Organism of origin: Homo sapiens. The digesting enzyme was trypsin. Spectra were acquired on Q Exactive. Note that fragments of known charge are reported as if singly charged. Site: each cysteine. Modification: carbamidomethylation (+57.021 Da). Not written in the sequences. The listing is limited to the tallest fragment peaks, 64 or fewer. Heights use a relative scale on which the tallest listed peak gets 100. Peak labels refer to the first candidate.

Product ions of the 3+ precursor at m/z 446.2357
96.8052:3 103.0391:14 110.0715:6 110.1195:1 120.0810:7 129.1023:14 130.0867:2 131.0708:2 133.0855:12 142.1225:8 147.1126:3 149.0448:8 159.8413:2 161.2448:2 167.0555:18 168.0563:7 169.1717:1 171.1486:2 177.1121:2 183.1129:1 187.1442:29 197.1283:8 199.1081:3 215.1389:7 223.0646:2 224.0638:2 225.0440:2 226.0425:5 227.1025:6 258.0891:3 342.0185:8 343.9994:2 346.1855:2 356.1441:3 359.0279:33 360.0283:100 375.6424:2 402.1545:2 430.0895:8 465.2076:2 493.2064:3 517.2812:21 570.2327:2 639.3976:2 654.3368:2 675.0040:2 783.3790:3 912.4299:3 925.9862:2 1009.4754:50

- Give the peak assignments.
  147.1126 y1 +K
517.2812 y4 +PCL
654.3368 y5 +H
783.3790 y6 +E
912.4299 y7 +E
1009.4754 y8 +P
215.1389 b2 +LT
129.1023 y1-H2O
130.0867 y1-NH3
197.1283 b2-H2O
187.1442 a2
356.1441 internal PEE
493.2064 internal PEEH
110.0715 imm H

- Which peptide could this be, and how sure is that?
    LTLPEEHPCLK, probability 0.99